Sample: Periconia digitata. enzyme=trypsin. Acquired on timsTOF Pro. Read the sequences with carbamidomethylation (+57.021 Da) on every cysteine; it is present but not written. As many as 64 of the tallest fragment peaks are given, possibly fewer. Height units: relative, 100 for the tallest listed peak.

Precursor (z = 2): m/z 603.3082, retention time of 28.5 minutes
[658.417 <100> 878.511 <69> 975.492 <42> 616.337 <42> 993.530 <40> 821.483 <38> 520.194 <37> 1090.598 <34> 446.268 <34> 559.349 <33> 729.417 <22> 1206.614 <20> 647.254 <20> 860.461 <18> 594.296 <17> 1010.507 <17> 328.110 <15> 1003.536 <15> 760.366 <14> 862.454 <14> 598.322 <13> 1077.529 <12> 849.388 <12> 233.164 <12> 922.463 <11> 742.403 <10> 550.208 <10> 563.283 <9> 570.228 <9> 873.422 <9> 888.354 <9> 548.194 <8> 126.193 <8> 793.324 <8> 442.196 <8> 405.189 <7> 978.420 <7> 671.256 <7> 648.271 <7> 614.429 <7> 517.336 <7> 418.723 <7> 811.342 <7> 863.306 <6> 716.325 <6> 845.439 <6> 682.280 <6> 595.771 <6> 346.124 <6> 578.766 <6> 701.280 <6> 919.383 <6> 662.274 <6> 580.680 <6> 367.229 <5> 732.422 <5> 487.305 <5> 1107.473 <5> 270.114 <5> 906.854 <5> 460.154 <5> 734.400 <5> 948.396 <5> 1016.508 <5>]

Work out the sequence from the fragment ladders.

The precursor at m/z 603.3082, charge 2+, has a neutral mass of 1204.602 Da.

The y series goes from the C-terminus, and its starting value is water plus a proton (19.018):
y? 446.268: +427.250 = an unread stretch
y? 559.349: +113.081 = L/I
y? 658.417: +99.068 = V
y? 821.483: +163.066 = Y
y? 878.511: +57.028 = G
y? 993.530: +115.019 = D
y? 1090.598: +97.068 = P
Difference between MH+ and the last y ion: 115.01 = D

b series, read from the N-terminus, starting from a proton (1.007):
b? 328.110: +327.103 = an unread stretch
b? 548.194: +220.084 = maybe G + Y; order not shown
b? 647.254: +99.060 = V
b? 873.422: +226.168 = maybe L/I + L/I
Last b ion to MH+ minus water: 314.18 = maybe K + W; order not shown

From b 873.422, y 446.268 and the neutral mass: 113.07 = L/I

Reading, N- to C-terminus: DPDGYVLL{314.18} (unresolved stretches are given as masses). L = Leu or Ile.

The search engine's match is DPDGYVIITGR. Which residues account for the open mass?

TGR weighs 314.170, for the gap of 314.18.
Calculated mass 1204.609 Da; observed 1204.602 Da.

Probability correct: 99%
Fragment ions: 446.268 -> y4; 559.349 -> y5; 658.417 -> y6; 821.483 -> y7; 878.511 -> y8; 993.530 -> y9; 1090.598 -> y10; 328.110 -> b3; 548.194 -> b5; 647.254 -> b6; 873.422 -> b8; 845.439 -> a8; 594.296 -> p-H2O²⁺